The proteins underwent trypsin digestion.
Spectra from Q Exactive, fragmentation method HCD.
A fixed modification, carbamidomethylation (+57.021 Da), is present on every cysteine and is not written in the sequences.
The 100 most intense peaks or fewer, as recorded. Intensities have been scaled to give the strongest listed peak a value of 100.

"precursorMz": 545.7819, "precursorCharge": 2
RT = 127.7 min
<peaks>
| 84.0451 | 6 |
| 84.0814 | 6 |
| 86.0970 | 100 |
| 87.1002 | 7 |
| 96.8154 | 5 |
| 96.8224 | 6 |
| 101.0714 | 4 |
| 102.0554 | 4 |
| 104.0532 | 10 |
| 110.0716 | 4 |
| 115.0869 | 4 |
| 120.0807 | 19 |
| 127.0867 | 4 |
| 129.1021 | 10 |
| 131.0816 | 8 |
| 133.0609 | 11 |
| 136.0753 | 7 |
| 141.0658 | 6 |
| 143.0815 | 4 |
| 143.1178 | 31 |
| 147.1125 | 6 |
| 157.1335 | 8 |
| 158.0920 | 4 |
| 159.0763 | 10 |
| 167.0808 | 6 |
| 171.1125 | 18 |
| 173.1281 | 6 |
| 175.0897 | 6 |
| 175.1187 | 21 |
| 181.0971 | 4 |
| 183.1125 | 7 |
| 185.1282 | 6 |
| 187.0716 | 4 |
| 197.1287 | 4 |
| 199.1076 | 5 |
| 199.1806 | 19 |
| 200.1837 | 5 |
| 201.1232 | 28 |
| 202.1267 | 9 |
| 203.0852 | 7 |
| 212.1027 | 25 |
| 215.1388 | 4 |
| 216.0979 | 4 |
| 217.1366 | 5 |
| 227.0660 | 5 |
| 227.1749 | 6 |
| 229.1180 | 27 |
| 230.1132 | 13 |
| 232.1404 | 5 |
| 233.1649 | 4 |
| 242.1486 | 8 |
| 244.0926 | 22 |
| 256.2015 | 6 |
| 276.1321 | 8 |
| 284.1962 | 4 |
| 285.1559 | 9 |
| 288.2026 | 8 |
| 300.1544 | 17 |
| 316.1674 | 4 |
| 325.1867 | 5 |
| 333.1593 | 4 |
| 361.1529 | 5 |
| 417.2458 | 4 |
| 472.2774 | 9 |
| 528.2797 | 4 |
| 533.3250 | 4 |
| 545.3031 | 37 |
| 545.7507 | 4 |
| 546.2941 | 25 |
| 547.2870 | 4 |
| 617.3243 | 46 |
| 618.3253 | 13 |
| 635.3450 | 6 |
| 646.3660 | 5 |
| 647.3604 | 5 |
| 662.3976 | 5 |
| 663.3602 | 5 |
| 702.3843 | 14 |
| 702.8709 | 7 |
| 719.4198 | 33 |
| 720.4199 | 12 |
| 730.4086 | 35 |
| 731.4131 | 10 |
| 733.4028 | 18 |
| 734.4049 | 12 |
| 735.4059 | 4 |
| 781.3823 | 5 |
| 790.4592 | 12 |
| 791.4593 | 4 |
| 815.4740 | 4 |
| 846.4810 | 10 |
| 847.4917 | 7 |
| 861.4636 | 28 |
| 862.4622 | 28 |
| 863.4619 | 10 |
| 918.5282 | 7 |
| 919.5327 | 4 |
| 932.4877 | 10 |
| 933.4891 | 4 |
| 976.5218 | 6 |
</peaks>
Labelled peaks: 175.1187: y1; 417.2458: y3; 617.3243: y5; 730.4086: y6; 932.4877: y8; 159.0763: b2; 230.1132: b3; 361.1529: b4; 158.0920: y1-NH3; 528.2797: y4-H2O; 141.0658: b2-H2O; 212.1027: b3-H2O; 131.0816: a2; 333.1593: a4; 316.1674: int. AML; 84.0451: Imm-E-H2O; 86.0970: Imm-L/I; 102.0554: Imm-E; 104.0532: Imm-M; 87.1002: Imm-L/I+i; 618.3253: y5+i; 731.4131: y6+i; 933.4891: y8+i
Peptide: ASAMLAELER (99%)
Mods: none; Elemental formula: C45H79N13O16S; Theoretical neutral mass: 1089.5488 Da; Error: +0.4 ppm; Measured neutral mass: 1089.549 Da; Stretches of unproven order: A1-S2, A6-E7, L8-E9
Probable co-eluting peptide: LDAAGGAFLVR, 2+, precursor 545.30. Ions: 229.1180: b2; 300.1544: b3; 662.3976: y6; 719.4198: y7; 790.4592: y8; 976.5218: y10